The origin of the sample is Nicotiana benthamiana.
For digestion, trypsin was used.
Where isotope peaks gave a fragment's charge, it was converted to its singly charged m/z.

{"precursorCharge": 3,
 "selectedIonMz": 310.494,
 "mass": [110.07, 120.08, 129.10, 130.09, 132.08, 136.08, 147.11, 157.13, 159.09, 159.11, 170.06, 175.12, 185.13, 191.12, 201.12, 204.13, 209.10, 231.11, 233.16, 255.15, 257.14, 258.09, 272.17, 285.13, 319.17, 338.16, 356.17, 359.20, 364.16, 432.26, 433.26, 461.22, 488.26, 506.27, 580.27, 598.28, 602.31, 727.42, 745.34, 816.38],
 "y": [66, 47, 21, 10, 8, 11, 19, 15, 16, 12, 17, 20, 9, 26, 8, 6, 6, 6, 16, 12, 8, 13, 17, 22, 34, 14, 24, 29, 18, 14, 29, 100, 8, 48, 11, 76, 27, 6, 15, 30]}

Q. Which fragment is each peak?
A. 147.11 y1 | 204.13 y2 | 364.16 y3 | 461.22 y4 | 231.11 y4^2 | 598.28 y5 | 745.34 y6 | 816.38 y7 | 185.13 b2 | 129.10 y1-H2O | 130.09 y1-NH3 | 157.13 a2 | 257.14 internal FH-CO | 258.09 internal PC[Carbamidomethyl] | 285.13 internal FH | 356.17 internal AFH | 110.07 H immonium | 120.08 F immonium

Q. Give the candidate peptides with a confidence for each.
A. IAFHPC[Carbamidomethyl]GK
Confidence: 99%
Competing matches: none

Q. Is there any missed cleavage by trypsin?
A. There are none.